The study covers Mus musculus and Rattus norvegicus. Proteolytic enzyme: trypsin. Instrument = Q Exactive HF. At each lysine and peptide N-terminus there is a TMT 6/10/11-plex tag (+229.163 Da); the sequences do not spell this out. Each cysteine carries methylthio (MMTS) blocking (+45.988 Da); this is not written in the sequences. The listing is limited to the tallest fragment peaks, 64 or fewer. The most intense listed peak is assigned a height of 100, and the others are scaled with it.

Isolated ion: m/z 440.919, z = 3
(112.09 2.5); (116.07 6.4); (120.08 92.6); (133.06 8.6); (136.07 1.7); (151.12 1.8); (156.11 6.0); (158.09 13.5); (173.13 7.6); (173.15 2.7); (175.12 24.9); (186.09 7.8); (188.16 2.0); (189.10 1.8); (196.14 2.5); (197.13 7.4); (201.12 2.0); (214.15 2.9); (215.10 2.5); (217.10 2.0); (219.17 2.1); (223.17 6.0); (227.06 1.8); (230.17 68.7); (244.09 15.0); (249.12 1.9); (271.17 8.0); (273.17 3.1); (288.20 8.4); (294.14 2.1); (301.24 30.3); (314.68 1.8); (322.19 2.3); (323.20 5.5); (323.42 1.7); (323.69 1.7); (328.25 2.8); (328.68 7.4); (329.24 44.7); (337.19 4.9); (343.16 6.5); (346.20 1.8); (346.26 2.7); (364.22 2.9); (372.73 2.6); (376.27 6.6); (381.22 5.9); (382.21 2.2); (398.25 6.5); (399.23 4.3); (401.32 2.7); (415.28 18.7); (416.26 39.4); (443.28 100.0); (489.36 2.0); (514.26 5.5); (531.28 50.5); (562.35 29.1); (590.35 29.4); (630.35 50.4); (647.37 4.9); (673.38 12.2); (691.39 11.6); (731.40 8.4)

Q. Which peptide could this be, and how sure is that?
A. VNFTVDQIR
Posterior probability: 99%

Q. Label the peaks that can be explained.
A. R-NH3 immonium = 112.09, F immonium = 120.08, y1-NH3 = 158.09, int. TV-CO = 173.13, y1 = 175.12, int. TV = 201.12, int. VD = 215.10, tag ion = 230.17, int. DQ = 244.09, int. FT = 249.12, y2-NH3 = 271.17, y2 = 288.20, a1 = 301.24, b1 = 329.24, int. VDQ = 343.16, y3-NH3 = 399.23, a2 = 415.28, y3 = 416.26, b2 = 443.28, y4-NH3 = 514.26, y4 = 531.28, a3 = 562.35, b3 = 590.35, y5 = 630.35, b4-H2O = 673.38, b4 = 691.39, y6 = 731.40

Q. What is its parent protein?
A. Elongation factor 2 (Eef2, P58252, Mus musculus), residues 2 to 10 (shared; other genes: 1).